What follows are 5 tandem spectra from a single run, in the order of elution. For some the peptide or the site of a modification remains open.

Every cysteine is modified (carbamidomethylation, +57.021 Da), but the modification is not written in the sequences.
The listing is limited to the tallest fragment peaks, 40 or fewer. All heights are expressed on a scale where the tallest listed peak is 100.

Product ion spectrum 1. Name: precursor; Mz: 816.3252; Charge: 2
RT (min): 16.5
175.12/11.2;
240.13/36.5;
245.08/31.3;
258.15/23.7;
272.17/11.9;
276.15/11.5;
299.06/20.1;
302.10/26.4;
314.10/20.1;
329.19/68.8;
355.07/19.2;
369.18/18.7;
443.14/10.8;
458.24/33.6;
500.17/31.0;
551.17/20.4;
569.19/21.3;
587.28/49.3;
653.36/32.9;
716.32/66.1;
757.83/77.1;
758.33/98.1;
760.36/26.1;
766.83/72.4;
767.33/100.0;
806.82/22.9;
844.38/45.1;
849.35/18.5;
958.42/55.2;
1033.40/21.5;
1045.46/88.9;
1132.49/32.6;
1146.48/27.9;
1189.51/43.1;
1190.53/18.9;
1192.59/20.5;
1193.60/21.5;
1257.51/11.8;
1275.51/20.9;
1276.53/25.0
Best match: (pyro)-QSDEGSSNQEEEGPR
How sure: 0.99
Marked peaks:
ion	m/z
y(9)	1045.46
y(3)	329.19
y(6)	716.32
y(8)	958.42
y(5)	587.28
y(7)	844.38
y(11)	1189.51
y(4)	458.24
y(10)	1132.49
internal DE	245.08
b(5)	500.17
internal DEG	302.10
b(6)-H2O	569.19
b(3)	314.10
y(2)	272.17
y(1)	175.12
b(4)	443.14

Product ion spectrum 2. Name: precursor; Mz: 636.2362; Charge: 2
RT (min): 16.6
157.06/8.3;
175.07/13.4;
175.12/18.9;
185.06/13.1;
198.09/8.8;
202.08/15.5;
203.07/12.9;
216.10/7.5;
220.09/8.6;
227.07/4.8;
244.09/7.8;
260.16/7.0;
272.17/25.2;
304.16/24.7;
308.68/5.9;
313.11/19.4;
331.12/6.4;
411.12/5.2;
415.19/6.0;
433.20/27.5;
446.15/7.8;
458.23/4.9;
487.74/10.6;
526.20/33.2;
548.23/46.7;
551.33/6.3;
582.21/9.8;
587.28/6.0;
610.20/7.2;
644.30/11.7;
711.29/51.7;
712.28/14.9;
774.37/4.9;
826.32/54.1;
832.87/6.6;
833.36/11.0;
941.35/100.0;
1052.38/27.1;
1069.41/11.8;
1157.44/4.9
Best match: N(deam)SQDDYDEER
How sure: 0.98
Marked peaks:
ion	m/z
y(7)	941.35
y(6)	826.32
y(5)	711.29
y(4)	548.23
y(8)-H2O^2+	526.20
y(3)	433.20
y(8)-NH3	1052.38
y(2)	304.16
b(3)-H2O	313.11
y(1)	175.12
a(2)	175.07
b(2)-H2O	185.06
b(2)	203.07
y(8)	1069.41
internal SQ-H2O	198.09
b(4)	446.15
internal QD	244.09
internal SQ	216.10
b(3)	331.12
y(3)-H2O	415.19

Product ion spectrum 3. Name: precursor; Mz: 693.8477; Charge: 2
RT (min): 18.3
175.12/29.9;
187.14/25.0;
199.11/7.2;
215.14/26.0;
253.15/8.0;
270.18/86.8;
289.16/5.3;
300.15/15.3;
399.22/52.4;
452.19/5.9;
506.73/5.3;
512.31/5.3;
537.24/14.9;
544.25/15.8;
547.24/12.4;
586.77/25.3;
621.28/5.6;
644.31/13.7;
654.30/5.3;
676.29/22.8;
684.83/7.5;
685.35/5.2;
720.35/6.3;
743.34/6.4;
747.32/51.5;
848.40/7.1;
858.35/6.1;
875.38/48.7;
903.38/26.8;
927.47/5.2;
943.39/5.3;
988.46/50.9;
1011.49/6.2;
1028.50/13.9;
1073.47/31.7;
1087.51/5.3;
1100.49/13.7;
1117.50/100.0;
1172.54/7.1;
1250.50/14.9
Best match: (ac)-VKELQAEQEDR
How sure: 0.98
Marked peaks:
ion	m/z
y(9)	1117.50
b(2)	270.18
b(3)	399.22
y(6)	747.32
y(8)	988.46
y(7)	875.38
y(1)	175.12
y(5)	676.29
y(9)-NH3	1100.49
y(4)	547.24
b(2)-NH3	253.15
parent-H2O^2+	684.83
y(7)-NH3	858.35
b(4)	512.31

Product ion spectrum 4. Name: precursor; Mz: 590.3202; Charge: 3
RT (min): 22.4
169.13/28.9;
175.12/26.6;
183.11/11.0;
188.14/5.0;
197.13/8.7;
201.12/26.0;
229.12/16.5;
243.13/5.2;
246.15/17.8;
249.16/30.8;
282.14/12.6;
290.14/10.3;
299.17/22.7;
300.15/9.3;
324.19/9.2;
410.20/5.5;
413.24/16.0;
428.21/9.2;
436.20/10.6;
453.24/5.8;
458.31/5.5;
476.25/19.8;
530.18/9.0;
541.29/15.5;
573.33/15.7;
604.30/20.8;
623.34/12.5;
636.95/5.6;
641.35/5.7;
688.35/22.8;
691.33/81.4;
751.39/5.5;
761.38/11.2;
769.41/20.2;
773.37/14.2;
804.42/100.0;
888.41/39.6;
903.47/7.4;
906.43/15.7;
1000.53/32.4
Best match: (ac)-EVLEKQPVLSQTEAR
How sure: 0.65
Competing matches: EVLEK(ac)QPVLSQTEAR, probability 0.30
Marked peaks, assuming the first:
ion	m/z
y(7)	804.42
y(6)	691.33
y(9)	1000.53
internal PV-CO	169.13
y(1)	175.12
internal LS	201.12
y(5)	604.30
b(6)	769.41
y(4)	476.25
y(2)	246.15
b(5)-H2O	623.34
internal LS-H2O	183.11
internal PV	197.13
y(8)	903.47
b(5)	641.35
b(6)-H2O	751.39
a(2)	243.13

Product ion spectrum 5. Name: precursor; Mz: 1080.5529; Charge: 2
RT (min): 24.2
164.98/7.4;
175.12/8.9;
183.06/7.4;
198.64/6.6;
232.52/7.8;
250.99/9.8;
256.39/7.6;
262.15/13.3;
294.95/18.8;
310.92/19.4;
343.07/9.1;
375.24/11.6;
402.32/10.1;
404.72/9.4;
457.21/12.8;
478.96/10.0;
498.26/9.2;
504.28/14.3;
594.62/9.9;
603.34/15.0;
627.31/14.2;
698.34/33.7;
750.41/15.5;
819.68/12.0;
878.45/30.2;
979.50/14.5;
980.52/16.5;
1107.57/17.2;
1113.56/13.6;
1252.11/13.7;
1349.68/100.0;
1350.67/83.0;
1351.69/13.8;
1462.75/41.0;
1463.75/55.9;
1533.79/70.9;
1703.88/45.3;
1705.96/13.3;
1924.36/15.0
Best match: GGENVK(ac)AINQQTGAFVEISR
How sure: 0.65
Competing matches: (ac)-GGENVKAINQQTGAFVEISR, probability 0.30
Marked peaks, assuming the first:
ion	m/z
y(12)	1349.68
y(14)	1533.79
y(13) M+1	1463.75
y(15)	1703.88
y(13)	1462.75
b(7)	698.34
y(10)	1107.57
y(6)	750.41
y(5)	603.34
y(9)	979.50
y(4)	504.28
b(6)	627.31
y(2)	262.15
b(5)	457.21
y(3)	375.24
y(1)	175.12

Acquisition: Sample origin: Homo sapiens. Protein amino groups acetylated, ubiquitin removed by USP2 catalytic core, freed lysine amines chemically tagged; ubiquitinated peptides isolated by COFRADIC fractionation; LC-MS/MS on Q Exactive. Sample details: run type: fraction series; strain: Jurkat; material: cell lysate; extract: ubiquitinated peptides (COFRADIC enrichment); method: Q Exactive. The proteins underwent trypsin digestion. The technique used to fragment the peptides was HCD.